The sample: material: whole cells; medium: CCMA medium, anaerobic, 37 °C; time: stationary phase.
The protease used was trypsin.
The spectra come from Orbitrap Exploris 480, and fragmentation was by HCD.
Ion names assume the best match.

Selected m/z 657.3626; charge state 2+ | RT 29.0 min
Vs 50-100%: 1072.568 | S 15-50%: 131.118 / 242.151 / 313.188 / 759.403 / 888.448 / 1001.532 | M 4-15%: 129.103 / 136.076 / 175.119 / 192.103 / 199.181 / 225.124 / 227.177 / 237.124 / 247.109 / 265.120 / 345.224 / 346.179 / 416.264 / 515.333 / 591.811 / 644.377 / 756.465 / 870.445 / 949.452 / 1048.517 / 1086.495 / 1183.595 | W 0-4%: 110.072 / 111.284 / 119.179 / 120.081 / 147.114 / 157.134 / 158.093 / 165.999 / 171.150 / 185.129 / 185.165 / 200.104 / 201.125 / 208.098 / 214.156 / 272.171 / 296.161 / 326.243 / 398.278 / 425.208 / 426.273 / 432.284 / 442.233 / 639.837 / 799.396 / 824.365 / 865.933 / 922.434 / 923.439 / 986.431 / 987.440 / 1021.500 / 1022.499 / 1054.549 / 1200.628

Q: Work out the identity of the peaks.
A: 1072.568: y10, 242.151: b2, 888.448: y8, 1001.532: y9, 313.188: b3, 759.403: y7, 591.811: y11-H2O++, 644.377: y6, 225.124: b2-NH3, 1183.595: y11-NH3, 515.333: y5, 416.264: y4, 175.119: y1, 345.224: y3, 296.161: b3-NH3, 214.156: a2, 185.129: int(AL), 200.104: int(QA), 426.273: b4, 398.278: a4, 1200.628: y11, 157.134: int(AL-CO), 1054.549: y10-H2O, 158.093: y1-NH3, 442.233: int(QALE)

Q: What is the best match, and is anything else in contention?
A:
1) LQALEDEVAGLR (99%)

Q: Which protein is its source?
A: CheA signal transduction histidine kinase (DVU_3172, Q725K1, Nitratidesulfovibrio vulgaris), residues 531 to 542.

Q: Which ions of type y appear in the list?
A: y1, y3, y4, y5, y6, y7, y8, y9, y10 and y11.

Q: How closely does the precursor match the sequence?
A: The calculated m/z equals 657.3566; accordingly, the error equals +9.1 ppm.

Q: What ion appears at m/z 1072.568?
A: The peak at m/z 1072.568 belongs to y10, i.e. the last 10 residues (ALEDEVAGLR), charge 1+.